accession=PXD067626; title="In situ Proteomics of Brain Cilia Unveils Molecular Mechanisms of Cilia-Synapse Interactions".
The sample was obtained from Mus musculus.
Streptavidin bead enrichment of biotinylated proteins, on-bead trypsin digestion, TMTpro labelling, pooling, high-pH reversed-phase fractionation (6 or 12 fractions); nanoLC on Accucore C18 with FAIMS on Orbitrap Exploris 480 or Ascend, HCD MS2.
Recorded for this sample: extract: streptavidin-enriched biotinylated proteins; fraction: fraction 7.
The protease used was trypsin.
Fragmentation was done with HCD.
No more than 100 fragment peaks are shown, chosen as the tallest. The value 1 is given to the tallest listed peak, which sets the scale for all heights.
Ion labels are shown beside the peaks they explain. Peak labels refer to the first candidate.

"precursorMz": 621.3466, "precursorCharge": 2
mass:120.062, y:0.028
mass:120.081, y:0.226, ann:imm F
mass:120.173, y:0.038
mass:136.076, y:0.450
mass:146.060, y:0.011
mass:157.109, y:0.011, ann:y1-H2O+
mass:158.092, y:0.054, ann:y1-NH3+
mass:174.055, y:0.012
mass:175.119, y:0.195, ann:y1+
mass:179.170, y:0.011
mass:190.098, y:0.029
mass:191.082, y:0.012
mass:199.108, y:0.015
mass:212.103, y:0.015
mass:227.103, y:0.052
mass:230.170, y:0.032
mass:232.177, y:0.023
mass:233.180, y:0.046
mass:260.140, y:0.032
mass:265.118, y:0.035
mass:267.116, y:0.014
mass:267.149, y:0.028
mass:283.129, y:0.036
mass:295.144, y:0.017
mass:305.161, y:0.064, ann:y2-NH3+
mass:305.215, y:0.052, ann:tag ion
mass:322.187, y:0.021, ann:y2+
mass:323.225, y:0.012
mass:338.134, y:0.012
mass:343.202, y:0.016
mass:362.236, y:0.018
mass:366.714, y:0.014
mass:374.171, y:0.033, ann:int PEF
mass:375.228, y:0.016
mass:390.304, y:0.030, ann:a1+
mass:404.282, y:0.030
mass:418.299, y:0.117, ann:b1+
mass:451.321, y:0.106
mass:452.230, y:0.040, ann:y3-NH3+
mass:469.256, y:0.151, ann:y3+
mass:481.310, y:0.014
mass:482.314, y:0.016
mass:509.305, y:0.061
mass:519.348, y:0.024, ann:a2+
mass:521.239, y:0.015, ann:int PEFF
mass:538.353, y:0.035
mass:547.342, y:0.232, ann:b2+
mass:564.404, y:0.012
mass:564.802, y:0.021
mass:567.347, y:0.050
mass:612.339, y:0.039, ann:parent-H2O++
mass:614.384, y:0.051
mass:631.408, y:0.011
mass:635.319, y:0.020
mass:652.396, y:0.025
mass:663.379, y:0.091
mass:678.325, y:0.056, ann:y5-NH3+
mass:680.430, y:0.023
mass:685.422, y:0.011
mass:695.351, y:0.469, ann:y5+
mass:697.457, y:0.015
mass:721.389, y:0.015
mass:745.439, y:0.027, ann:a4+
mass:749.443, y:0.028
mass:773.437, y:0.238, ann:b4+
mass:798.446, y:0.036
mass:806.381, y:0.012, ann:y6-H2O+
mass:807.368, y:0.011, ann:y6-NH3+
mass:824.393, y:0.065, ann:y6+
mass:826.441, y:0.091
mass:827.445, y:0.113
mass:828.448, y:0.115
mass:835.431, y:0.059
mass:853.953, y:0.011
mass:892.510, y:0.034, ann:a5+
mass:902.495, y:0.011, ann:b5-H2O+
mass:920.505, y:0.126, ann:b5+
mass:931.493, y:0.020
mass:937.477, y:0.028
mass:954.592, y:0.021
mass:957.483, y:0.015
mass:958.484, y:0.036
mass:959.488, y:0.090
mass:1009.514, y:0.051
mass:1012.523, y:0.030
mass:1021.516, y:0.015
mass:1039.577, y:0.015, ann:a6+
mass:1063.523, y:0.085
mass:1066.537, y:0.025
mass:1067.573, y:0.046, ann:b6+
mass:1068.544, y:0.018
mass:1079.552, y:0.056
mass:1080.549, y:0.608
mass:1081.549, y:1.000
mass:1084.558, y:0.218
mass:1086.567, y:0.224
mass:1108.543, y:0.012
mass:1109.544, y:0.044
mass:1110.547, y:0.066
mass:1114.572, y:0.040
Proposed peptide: [TMTpro]-LEPEFFR
Match probability: 98%
Modifications: a TMTpro tag on the N-terminus; Precursor mass error: +0.8 ppm; Share of listed intensity explained: 33%; Backbone bonds with an ion: 5 of 6; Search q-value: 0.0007